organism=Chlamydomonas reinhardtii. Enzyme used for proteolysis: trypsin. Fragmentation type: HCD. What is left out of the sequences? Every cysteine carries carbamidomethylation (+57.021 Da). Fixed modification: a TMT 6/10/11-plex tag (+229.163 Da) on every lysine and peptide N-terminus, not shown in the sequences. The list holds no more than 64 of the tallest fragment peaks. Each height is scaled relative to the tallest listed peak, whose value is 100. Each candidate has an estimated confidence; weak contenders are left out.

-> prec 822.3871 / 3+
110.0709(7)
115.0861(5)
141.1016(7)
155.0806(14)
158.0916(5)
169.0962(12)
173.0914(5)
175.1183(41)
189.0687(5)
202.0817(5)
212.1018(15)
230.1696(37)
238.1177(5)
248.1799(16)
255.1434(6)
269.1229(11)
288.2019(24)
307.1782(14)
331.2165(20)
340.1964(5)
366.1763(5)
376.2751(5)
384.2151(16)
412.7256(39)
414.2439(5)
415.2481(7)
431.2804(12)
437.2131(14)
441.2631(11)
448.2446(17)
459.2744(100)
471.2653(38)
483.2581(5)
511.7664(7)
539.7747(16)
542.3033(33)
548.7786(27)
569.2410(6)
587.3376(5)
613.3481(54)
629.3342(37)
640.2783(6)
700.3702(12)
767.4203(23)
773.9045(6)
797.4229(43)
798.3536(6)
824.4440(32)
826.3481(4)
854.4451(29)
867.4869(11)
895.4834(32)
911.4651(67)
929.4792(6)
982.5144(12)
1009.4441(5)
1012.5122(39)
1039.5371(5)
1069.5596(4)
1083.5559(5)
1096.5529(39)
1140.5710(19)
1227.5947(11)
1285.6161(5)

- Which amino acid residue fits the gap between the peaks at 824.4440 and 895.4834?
  The two peaks differ by 71.0394; this matches alanine (A), residue mass 71.0371.

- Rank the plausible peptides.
  TQPGPGGASGGMGATGGPASAGGS(ph)LR, very high, 99%

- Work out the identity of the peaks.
  459.2744 -> b2, 911.4651 -> y11-98, 613.3481 -> b4, 797.4229 -> y9-98, 175.1183 -> y1, 1096.5529 -> b11, 1012.5122 -> y12-98, 471.2653 -> y5-98, 230.1696 -> tag ion, 629.3342 -> y7-98, 542.3033 -> y6-98, 824.4440 -> b7, 895.4834 -> b8, 854.4451 -> y10-98, 288.2019 -> y2, 767.4203 -> b6, 331.2165 -> b1, 1140.5710 -> y14-98, 212.1018 -> int GPG, 155.0806 -> int PG, 437.2131 -> int PGPGGA, 700.3702 -> y8-98, 169.0962 -> int PA, 431.2804 -> a2, 982.5144 -> b9, 867.4869 -> a8, 1227.5947 -> b12, 441.2631 -> b2-18, 269.1229 -> int GPGG, 141.1016 -> int PA-28, 798.3536 -> y8, 569.2410 -> y5, 640.2783 -> y6, 366.1763 -> int PGPGG, 158.0916 -> y1-17, 1039.5371 -> b10, 202.0817 -> int SGG, 1083.5559 -> y13-98, 189.0687 -> int GM, 1009.4441 -> y11, 414.2439 -> y4-98, 173.0914 -> int AT